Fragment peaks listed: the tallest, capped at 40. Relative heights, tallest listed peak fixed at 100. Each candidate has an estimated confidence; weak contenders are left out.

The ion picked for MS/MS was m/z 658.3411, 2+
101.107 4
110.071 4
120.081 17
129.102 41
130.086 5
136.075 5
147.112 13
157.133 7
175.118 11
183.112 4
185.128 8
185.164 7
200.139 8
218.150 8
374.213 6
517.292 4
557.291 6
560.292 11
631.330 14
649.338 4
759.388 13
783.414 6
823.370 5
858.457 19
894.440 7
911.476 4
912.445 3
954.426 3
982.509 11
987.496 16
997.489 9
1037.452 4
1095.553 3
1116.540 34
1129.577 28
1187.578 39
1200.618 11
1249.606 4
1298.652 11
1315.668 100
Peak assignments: prec = 1315.668 | y10 = 1187.578 | y9 = 1116.540 | y7 = 858.457 | y8 = 987.496 | y5 = 631.330 | y6 = 759.388 | y4 = 560.292 | y1 = 175.118 | b2 = 200.139 | b5 = 557.291 | y3 = 374.213 | b2-NH3 = 183.112 | prec-H2O^2 = 649.338 | a1 = 101.107
Possible sequences:
#1 KAEEVQAWAQR | 99%
Monoisotopic mass: 1314.6680 Da
Matched intensity: 56%
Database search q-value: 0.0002
Protein match: Small ribosomal subunit protein mS26 (MRPS26, Q9BYN8)
Species: Homo sapiens
Observed mass: 1314.668 Da

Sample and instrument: The biological source of the sample is Homo sapiens. Digestion protease: trypsin. The measurements were made on Q Exactive. Where isotope peaks gave a fragment's charge, it was converted to its singly charged m/z.